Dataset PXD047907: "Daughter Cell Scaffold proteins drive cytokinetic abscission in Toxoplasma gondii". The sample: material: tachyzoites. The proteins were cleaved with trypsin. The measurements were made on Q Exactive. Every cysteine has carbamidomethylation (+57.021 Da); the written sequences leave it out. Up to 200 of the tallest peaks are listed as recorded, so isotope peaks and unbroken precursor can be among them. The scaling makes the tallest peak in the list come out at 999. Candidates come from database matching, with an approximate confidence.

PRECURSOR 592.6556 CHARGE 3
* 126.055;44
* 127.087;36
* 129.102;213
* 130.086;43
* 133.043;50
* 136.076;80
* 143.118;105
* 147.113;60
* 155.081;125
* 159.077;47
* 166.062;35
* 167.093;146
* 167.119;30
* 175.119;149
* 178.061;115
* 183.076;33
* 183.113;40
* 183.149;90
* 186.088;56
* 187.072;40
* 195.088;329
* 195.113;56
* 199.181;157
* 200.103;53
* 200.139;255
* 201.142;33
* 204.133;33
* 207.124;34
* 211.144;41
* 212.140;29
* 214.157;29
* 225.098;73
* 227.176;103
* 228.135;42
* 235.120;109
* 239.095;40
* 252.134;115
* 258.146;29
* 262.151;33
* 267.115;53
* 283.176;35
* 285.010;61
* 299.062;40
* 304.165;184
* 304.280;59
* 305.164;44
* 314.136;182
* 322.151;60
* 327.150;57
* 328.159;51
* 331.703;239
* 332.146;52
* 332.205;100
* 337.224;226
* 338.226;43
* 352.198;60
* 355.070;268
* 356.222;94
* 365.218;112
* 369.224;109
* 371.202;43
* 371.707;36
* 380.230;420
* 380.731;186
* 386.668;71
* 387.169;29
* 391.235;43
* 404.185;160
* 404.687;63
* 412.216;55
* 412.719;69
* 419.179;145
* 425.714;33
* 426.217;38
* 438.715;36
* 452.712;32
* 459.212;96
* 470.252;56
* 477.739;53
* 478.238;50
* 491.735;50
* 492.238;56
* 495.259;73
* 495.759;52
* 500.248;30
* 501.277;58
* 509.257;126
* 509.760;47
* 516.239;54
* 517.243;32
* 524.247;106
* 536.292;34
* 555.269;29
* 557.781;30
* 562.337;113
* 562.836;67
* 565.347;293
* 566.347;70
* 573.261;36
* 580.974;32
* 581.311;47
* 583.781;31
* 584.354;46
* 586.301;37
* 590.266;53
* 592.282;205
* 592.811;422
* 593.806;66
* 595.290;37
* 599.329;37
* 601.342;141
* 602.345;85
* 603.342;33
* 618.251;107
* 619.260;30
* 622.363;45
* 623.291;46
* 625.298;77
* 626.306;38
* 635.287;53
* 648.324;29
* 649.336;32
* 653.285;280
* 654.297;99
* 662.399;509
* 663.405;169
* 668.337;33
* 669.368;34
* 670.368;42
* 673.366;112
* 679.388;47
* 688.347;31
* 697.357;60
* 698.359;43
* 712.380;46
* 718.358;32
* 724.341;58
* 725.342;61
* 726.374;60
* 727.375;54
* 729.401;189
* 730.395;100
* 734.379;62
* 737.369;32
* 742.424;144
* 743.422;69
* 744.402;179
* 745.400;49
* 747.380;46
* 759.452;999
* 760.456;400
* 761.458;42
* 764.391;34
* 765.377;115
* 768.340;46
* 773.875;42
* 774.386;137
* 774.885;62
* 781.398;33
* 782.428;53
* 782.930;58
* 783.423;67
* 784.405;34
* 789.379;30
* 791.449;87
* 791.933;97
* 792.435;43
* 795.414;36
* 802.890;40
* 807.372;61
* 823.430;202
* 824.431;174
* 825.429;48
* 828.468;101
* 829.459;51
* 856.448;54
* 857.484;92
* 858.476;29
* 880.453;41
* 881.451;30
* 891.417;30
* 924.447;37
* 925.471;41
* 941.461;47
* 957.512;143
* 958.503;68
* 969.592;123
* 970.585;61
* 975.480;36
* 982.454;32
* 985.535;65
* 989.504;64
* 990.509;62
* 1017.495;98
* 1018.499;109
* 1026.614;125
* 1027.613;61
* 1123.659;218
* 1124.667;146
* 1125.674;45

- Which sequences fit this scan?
  GHHSPHPGPLPPPVPPR (99%)

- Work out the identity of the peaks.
  127.087 = PG-CO internal | 155.081 = PG internal | 167.093 = a2 | 167.119 = PP-CO internal | 175.119 = y1 | 183.149 = PL-CO internal | 195.088 = b2 | 195.113 = PP internal | 207.124 = PH-CO internal | 211.144 = PL internal | 225.098 = HS internal | 235.120 = PH internal | 252.134 = PGP internal | 283.176 = y5 2+ | 314.136 = b3-H2O | 322.151 = HSP internal | 327.150 = b6 2+ | 331.703 = y6 2+ | 332.146 = b3 | 332.205 = y6 2+ 13C | 352.198 = y3-NH3 | 365.218 = PGPL internal | 369.224 = y3 | 380.230 = y7 2+ | 380.731 = y7 2+ 13C | 391.235 = PPPV internal | 404.185 = b8 2+ | 404.687 = b8 2+ 13C | 419.179 = b4 | 452.712 = b9 2+ | 459.212 = HHSP internal | 500.248 = b10-H2O 2+ | 509.257 = b10 2+ | 509.760 = b10 2+ 13C | 516.239 = b5 | 517.243 = b5 13C | 557.781 = b11 2+ | 562.337 = y11 2+ | 562.836 = y11 2+ 13C | 565.347 = y5 | 566.347 = y5 13C | 599.329 = PHPGPL internal | 622.363 = y12-NH3 2+ | 625.298 = a6 | 626.306 = a6 13C | 635.287 = b6-H2O | 653.285 = b6 | 662.399 = y6 | 663.405 = y6 13C | 679.388 = y13 2+ | 742.424 = y7-NH3 | 743.422 = y7-NH3 13C | 759.452 = y7 | 760.456 = y7 13C | 761.458 = y7 13C2 | 782.428 = y15-H2O 2+ | 782.930 = y15-NH3 2+ | 791.449 = y15 2+ | 807.372 = b8 | 969.592 = y9 | 989.504 = a10 | 990.509 = a10 13C | 1017.495 = b10 | 1018.499 = b10 13C | 1026.614 = y10 | 1027.613 = y10 13C | 1123.659 = y11 | 1124.667 = y11 13C | 1125.674 = y11 13C2
Likely interfering peptide: AQQLAATPASAR/2 at m/z 592.82, with 200.103 = b2 | 328.159 = b3 | 501.277 = y5 | 673.366 = y7 | 744.402 = y8 | 857.484 = y9